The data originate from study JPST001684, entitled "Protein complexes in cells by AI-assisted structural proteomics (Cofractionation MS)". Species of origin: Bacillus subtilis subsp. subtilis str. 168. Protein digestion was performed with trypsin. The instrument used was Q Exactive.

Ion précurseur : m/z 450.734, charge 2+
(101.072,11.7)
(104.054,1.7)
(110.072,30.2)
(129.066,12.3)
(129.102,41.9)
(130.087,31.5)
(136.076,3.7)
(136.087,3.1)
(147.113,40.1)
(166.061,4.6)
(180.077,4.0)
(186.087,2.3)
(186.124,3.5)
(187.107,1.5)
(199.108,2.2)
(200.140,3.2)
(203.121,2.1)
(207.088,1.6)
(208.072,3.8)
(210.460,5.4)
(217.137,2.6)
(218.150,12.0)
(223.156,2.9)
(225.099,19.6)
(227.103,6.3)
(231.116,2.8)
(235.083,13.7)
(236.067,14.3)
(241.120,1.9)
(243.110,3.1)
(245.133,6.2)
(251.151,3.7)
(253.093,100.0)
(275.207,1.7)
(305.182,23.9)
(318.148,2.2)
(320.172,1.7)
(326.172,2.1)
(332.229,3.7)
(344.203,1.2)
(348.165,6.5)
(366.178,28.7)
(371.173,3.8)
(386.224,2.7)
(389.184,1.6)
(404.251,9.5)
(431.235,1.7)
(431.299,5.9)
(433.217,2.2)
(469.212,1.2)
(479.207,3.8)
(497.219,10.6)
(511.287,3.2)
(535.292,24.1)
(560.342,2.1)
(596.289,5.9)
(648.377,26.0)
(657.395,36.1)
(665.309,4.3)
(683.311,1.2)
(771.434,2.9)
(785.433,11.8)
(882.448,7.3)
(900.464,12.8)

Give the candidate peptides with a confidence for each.
  DHIMVSAK (99%)

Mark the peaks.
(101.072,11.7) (?)
(104.054,1.7) (M immonium)
(110.072,30.2) (H immonium)
(129.066,12.3) (?)
(129.102,41.9) (y1-H2O)
(130.087,31.5) (y1-NH3)
(136.076,3.7) (?)
(136.087,3.1) (?)
(147.113,40.1) (y1)
(166.061,4.6) (?)
(180.077,4.0) (?)
(186.087,2.3) (?)
(186.124,3.5) (?)
(187.107,1.5) (internal VS)
(199.108,2.2) (?)
(200.140,3.2) (y2-H2O)
(203.121,2.1) (internal MV-CO)
(207.088,1.6) (?)
(208.072,3.8) (?)
(210.460,5.4) (?)
(217.137,2.6) (internal IM-CO)
(218.150,12.0) (y2)
(223.156,2.9) (internal HI-CO)
(225.099,19.6) (a2)
(227.103,6.3) (?)
(231.116,2.8) (internal MV)
(235.083,13.7) (b2-H2O)
(236.067,14.3) (?)
(241.120,1.9) (?)
(243.110,3.1) (?)
(245.133,6.2) (internal IM)
(251.151,3.7) (internal HI)
(253.093,100.0) (b2)
(275.207,1.7) (?)
(305.182,23.9) (y3)
(318.148,2.2) (internal MVS)
(320.172,1.7) (?)
(326.172,2.1) (?)
(332.229,3.7) (?)
(344.203,1.2) (internal IMV)
(348.165,6.5) (b3-H2O)
(366.178,28.7) (b3)
(371.173,3.8) (?)
(386.224,2.7) (?)
(389.184,1.6) (internal MVSA)
(404.251,9.5) (y4)
(431.235,1.7) (internal IMVS)
(431.299,5.9) (?)
(433.217,2.2) (?)
(469.212,1.2) (?)
(479.207,3.8) (b4-H2O)
(497.219,10.6) (b4)
(511.287,3.2) (?)
(535.292,24.1) (y5)
(560.342,2.1) (?)
(596.289,5.9) (b5)
(648.377,26.0) (y6)
(657.395,36.1) (?)
(665.309,4.3) (b6-H2O)
(683.311,1.2) (?)
(771.434,2.9) (?)
(785.433,11.8) (y7)
(882.448,7.3) (?)
(900.464,12.8) (precursor)

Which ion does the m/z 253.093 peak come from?
Peak m/z 253.093 -> b2: the first 2 residues (DH), charge 1+.